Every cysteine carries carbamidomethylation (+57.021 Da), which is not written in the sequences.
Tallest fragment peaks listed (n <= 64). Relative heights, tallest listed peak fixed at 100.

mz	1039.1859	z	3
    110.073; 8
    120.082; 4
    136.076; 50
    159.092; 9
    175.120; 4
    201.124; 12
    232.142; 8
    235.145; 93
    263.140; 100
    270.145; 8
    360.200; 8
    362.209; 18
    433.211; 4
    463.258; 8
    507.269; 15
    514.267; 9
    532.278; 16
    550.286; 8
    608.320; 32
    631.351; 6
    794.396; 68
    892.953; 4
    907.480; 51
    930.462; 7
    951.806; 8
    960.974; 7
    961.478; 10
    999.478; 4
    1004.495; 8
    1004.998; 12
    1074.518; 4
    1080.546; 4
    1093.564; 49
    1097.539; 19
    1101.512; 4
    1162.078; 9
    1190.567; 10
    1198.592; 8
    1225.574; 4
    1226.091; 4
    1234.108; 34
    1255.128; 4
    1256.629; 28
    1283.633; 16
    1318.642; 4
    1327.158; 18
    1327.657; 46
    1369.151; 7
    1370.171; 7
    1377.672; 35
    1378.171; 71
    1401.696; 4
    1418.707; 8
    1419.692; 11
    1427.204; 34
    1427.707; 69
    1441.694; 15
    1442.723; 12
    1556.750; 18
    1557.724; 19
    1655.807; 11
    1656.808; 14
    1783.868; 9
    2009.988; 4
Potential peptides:
#1 YVVTSVSWWSHKVDNAYWLWTFQGR 99%
Mods: none; Elemental formula: C150H203N37O37; Precursor mass error: +7.0 ppm; Cleavages seen: 22 of 24; Taxon: Homo sapiens; Neutral mass: 3114.536 Da; Residues whose order the peaks leave open: Y1-V2, H11-K12
Identified fragments:
- 110.07: imm H
- 120.08: imm F
- 136.08: imm Y
- 159.09: imm W
- 175.12: y1
- 201.12: internal VT
- 232.14: y2
- 235.15: a2
- 263.14: b2
- 360.20: y3
- 362.21: b3
- 463.26: b4
- 507.27: y4
- 532.28: b5-18
- 550.29: b5
- 608.32: y5
- 631.35: b6-18
- 794.40: y6
- 907.48: y7
- 930.46: b16^2+
- 951.81: y23^3+
- 960.97: y15^2+
- 961.48: y15^2+ isotope
- 1004.50: y16^2+
- 1005.00: y16^2+ isotope
- 1093.56: y8
- 1097.54: y17^2+
- 1190.57: y18^2+
- 1225.57: y19-17^2+
- 1234.11: y19^2+
- 1256.63: y9
- 1283.63: y20^2+
- 1318.64: y21-17^2+
- 1327.16: y21^2+
- 1327.66: y10
- 1369.15: y22-17^2+
- 1370.17: b22-17^2+
- 1377.67: y22^2+
- 1378.17: y22^2+ isotope
- 1418.71: y23-17^2+
- 1427.20: y23^2+
- 1427.71: y23^2+ isotope
- 1441.69: y11
- 1442.72: b23^2+
- 1556.75: y12
- 1655.81: y13
- 1656.81: b14-18

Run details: Sampled organism(s): Homo sapiens. Digestion of the proteins employed trypsin. Fragmentation technique: HCD.